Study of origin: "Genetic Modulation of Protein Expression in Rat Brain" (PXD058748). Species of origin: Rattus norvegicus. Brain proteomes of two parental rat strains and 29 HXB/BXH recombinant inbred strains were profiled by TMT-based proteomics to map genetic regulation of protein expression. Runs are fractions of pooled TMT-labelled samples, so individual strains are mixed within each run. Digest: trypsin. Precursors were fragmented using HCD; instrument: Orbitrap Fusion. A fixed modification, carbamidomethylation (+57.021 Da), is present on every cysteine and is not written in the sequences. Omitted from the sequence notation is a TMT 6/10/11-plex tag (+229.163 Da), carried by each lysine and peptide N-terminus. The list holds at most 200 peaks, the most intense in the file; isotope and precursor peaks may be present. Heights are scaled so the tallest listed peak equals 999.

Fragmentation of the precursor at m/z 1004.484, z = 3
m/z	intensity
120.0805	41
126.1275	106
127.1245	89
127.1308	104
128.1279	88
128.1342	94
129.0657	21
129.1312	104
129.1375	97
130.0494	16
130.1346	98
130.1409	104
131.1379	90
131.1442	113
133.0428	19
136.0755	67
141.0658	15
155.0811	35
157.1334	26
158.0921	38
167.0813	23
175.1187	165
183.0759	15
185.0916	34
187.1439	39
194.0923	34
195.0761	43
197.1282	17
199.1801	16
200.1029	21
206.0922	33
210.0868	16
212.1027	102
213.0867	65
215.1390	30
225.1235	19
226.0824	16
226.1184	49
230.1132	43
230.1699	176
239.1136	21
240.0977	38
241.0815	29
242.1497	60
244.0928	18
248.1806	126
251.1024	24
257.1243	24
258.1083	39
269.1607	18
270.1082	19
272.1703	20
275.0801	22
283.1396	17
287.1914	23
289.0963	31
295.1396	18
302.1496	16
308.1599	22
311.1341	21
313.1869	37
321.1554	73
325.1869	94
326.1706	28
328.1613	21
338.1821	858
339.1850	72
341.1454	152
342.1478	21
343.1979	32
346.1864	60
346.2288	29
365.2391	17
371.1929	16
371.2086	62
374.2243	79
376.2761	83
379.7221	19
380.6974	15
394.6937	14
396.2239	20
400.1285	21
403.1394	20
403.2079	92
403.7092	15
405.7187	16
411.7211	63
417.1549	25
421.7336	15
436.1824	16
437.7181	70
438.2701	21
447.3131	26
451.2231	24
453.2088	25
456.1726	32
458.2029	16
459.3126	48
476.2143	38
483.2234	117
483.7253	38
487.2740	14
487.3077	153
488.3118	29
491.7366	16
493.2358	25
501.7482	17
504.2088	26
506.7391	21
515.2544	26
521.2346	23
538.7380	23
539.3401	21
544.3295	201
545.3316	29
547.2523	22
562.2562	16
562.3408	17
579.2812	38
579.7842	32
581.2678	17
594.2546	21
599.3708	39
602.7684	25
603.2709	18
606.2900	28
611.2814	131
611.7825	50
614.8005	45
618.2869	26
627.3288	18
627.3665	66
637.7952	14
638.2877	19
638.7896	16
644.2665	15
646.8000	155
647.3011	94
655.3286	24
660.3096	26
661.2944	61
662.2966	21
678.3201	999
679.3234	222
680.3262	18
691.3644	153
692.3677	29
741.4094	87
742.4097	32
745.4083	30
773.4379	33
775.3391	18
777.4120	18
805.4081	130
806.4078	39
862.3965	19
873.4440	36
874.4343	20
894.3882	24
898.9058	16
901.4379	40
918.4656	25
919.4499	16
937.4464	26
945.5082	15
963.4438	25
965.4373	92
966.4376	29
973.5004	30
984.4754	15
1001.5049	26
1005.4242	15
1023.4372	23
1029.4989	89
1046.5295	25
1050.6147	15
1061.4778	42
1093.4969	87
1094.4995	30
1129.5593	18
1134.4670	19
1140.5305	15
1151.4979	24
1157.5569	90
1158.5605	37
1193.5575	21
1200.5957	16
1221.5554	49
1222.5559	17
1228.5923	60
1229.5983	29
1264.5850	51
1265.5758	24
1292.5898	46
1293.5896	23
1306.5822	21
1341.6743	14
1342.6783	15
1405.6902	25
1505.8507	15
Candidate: GSLGM[+15.9949]NCQQALQTLIQETDPGADYR
Probability correct: 99%
Formula: C122[13C]4H204N35[15N]O45S2
Intensity explained: 70%
Bond coverage: 19 of 24
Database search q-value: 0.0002
Measured neutral mass: 3010.430 Da
Order not shown by the fragments: L11-L14, T18-D19, G21-A22
Fragment matches: 126.1275 reporter, 127.1245 reporter, 127.1308 reporter, 128.1279 reporter, 128.1342 reporter, 129.0657 int GA, 129.1312 reporter, 129.1375 reporter, 130.1346 reporter, 130.1409 reporter, 131.1379 reporter, 131.1442 reporter, 133.0428 immonium C(cam), 136.0755 immonium Y, 155.0811 int PG, 158.0921 y1-17, 175.1187 y1, 185.0916 int DP-28, 187.1439 int TL-28, 197.1282 int TL-18, 200.1029 int QA, 212.1027 int QT-18, 213.0867 int DP, 215.1390 int TL, 226.1184 int PGA, 230.1132 int QT, 230.1699 intact tag, 240.0977 int QE-18, 242.1497 int LQ, 244.0928 int GAD, 257.1243 int QQ, 258.1083 int QE, 270.1082 int DPG, 275.0801 int NC, 287.1914 b1, 289.0963 int CQ, 313.1869 int QAL, 321.1554 y2-17, 325.1869 int LQT-18, 328.1613 int QQA, 338.1821 y2, 339.1850 y2 13C, 341.1454 int DPGA, 342.1478 int DPGA 13C, 343.1979 int LQT, 346.2288 a2, 371.1929 int IQE, 374.2243 b2, 403.1394 int NCQ, 417.1549 int CQQ, 436.1824 y3-17, 453.2088 y3, 459.3126 a3, 487.3077 b3, 488.3118 b3 13C, 504.2088 int PGADY, 544.3295 b4, 545.3316 b4 13C, 581.2678 y5, 627.3665 b5-64, 660.3096 y6-18, 661.2944 y6-17, 662.2966 y6-17 13C, 678.3201 y6, 679.3234 y6 13C, 680.3262 y6 13C2, 691.3644 b5, 692.3677 b5 13C, 741.4094 b6-64, 742.4097 b6-64 13C, 775.3391 y7-18, 777.4120 a6, 805.4081 b6, 806.4078 b6 13C, 894.3882 y8, 901.4379 b7-64, 937.4464 a7, 965.4373 b7, 966.4376 b7 13C, 1023.4372 y9, 1029.4989 b8-64, 1093.4969 b8, 1094.4995 b8 13C, 1134.4670 y10-17, 1151.4979 y10, 1157.5569 b9-64, 1158.5605 b9-64 13C, 1193.5575 a9, 1221.5554 b9, 1222.5559 b9 13C, 1228.5923 b10-64, 1229.5983 b10-64 13C, 1264.5850 y11, 1292.5898 b10, 1293.5896 b10 13C, 1341.6743 b11-64, 1342.6783 b11-64 13C